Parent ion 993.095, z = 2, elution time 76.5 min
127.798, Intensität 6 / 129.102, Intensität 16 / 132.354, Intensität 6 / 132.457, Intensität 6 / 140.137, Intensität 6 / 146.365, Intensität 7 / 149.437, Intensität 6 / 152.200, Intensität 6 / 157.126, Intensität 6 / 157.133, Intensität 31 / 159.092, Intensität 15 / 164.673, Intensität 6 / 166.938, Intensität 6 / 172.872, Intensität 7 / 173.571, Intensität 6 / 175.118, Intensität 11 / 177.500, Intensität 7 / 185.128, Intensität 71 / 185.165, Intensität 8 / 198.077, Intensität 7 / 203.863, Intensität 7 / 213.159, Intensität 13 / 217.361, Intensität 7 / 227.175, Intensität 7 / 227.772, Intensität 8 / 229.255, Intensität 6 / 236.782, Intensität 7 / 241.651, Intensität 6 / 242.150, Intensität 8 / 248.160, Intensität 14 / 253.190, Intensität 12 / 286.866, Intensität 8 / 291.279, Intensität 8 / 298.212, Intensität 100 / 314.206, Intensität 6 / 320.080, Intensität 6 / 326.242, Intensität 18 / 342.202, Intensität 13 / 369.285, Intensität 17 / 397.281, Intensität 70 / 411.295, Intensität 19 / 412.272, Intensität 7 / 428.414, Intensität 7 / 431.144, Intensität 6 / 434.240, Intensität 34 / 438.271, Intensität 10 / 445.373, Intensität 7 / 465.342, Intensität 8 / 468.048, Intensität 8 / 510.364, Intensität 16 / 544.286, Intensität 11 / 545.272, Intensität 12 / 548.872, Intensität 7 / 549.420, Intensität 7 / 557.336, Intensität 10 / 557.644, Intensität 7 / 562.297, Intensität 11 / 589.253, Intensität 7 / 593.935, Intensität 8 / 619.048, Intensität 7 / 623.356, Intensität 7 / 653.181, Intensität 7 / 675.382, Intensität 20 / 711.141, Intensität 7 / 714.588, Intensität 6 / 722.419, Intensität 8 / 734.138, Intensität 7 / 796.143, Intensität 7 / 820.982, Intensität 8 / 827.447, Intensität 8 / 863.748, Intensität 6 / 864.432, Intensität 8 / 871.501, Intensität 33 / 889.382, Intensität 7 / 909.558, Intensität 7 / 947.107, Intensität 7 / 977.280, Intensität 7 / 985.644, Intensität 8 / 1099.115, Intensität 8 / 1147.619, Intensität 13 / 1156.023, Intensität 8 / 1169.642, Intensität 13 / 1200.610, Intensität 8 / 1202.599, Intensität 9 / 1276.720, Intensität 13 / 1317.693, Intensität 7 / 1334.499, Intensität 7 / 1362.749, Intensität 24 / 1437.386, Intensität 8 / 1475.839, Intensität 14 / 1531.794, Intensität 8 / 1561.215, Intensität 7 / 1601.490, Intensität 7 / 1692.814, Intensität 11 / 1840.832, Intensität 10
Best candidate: AILVLLSKFEPVLQWTK
Assignment confidence: very high
Other candidates: none found
Mods: none; Elemental formula: C97H157N21O23; Intensity explained: 52%; Backbone bonds with an ion: 12 of 16; Taxon: Homo sapiens
Ions assigned: y2 248.160; y3 434.240; y4 562.297; y5 675.382; y7 871.501; y9 1147.619; y11 1362.749; b2 185.128; b3 298.212; b4 397.281; b5 510.364; b9 985.644; y1-18 129.102; y4-18 544.286; y4-17 545.272; a2 157.133; a4 369.285; int. LV-28 185.165; int. LV 213.159; int. IL 227.175; int. LQ 242.150; int. LLS 314.206; int. ILV 326.242; int. PVLQ 438.271; imm(W) 159.092

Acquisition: Organism of origin: Homo sapiens. Recorded for this sample: clinical group: histologically normal; time: fetal; material: ovary; extract: basic reversed-phase peptide fractionation; method: basic reversed-phase fractionation, LTQ Orbitrap Elite; fraction: 05. Digestion was done with trypsin. The experiment used HCD for fragmentation.